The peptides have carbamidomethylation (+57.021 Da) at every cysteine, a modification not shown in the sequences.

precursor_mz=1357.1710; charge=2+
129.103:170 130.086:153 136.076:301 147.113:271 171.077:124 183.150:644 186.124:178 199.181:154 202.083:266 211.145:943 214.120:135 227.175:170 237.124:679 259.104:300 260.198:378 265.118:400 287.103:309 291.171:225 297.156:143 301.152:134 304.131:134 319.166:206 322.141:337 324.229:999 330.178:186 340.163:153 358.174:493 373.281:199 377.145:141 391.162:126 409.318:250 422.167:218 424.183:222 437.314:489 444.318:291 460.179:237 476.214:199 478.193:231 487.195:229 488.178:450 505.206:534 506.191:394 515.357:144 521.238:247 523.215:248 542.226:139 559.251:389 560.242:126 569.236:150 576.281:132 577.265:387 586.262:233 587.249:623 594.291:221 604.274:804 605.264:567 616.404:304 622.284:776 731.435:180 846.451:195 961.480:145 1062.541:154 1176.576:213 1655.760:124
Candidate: TYGSNVPILLMNSFNTDDDTAAIIK
Match probability: 99%
Explained intensity: 71%
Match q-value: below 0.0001
Protein match: UTP--glucose-1-phosphate uridylyltransferase (NCU02797, Q7SEL5)
Measured neutral mass: 2712.327 Da
Ions assigned:
129.103 170 y1-H2O
130.086 153 y1-NH3
136.076 301 imm(Y)
147.113 271 y1
171.077 124 n/a
183.150 644 internal PI-CO
186.124 178 internal NV-CO
199.181 154 internal IL-CO
202.083 266 internal SN
211.145 943 internal PI
214.120 135 internal NV
227.175 170 internal IL
237.124 679 a2
259.104 300 internal GSN
260.198 378 y2
265.118 400 b2
287.103 309 n/a
291.171 225 n/a
297.156 143 n/a
301.152 134 internal SNV
304.131 134 b3-H2O
319.166 206 n/a
322.141 337 b3
324.229 999 internal PIL
330.178 186 n/a
340.163 153 n/a
358.174 493 internal GSNV
373.281 199 y3
377.145 141 n/a
391.162 126 b4-H2O
409.318 250 n/a
422.167 218 internal YGSN
424.183 222 n/a
437.314 489 internal PILL
444.318 291 y4
460.179 237 n/a
476.214 199 n/a
478.193 231 internal FNTD
487.195 229 n/a
488.178 450 n/a
505.206 534 b5-H2O
506.191 394 b5-NH3
515.357 144 y5
521.238 247 n/a
523.215 248 b5
542.226 139 n/a
559.251 389 n/a
560.242 126 n/a
569.236 150 n/a
576.281 132 n/a
577.265 387 n/a
586.262 233 n/a
587.249 623 n/a
594.291 221 a6
604.274 804 b6-H2O
605.264 567 b6-NH3
616.404 304 y6
622.284 776 b6
731.435 180 y7
846.451 195 y8
961.480 145 y9
1062.541 154 y10
1176.576 213 y11
1655.760 124 y15

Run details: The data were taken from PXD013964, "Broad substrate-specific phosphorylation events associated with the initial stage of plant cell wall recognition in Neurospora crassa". The sample was sourced from Neurospora crassa. Experimental condition: strain: FGSC 2489; genotype: wild type; medium: Vogel's salts, pre-grown on 2% sucrose; treatment: D-galacturonic acid + L-rhamnose; dose: 1 mM each; time: 2 minute. Protein cleavage by trypsin. Source instrument: Q Exactive.